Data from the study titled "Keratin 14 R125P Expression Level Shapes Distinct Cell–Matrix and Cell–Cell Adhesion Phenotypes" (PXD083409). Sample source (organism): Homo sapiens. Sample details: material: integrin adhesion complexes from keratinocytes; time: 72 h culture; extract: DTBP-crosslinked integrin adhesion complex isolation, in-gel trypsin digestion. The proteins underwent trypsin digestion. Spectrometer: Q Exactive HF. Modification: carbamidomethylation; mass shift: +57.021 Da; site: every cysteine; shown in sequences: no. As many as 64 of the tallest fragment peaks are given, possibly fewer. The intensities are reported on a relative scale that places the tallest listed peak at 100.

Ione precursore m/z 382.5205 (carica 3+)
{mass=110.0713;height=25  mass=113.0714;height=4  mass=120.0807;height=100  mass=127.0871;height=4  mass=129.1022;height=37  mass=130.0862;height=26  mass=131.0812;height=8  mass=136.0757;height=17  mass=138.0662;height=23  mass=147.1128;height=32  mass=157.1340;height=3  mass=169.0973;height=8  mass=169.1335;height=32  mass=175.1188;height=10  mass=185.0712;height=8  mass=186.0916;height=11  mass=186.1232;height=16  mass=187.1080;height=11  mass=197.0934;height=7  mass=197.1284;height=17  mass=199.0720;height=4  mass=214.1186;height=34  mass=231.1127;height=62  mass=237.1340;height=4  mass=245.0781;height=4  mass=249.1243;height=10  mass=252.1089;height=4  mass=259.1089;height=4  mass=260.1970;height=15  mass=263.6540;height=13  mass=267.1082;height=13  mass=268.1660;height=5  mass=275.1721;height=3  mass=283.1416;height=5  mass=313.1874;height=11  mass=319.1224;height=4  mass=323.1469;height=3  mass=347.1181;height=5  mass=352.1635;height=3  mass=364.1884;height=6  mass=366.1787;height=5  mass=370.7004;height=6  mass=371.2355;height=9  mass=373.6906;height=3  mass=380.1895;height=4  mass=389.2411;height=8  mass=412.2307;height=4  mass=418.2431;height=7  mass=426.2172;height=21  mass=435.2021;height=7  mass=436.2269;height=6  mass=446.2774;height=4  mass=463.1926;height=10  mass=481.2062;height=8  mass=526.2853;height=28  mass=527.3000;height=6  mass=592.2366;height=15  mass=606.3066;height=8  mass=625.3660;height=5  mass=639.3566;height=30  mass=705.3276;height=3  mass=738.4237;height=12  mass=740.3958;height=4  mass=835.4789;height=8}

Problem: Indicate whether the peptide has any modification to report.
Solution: None.

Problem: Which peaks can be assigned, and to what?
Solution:
* 147.1128 = y1 +K
* 260.1970 = y2 +L
* 389.2411 = y3 +E
* 263.6540 = y4^2 +H
* 625.3660 = y5 +V
* 313.1874 = y5^2
* 740.3958 = y6 +D
* 370.7004 = y6^2
* 129.1022 = y1-H2O
* 130.0862 = y1-NH3
* 426.2172 = y7-H2O^2
* 259.1089 = b2-H2O
* 249.1243 = a2
* 352.1635 = internal DVH
* 366.1787 = internal VHE
* 481.2062 = internal EDVH
* 110.0713 = imm H
* 120.0807 = imm F

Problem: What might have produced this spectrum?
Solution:
- EFEDVHELK, 0.99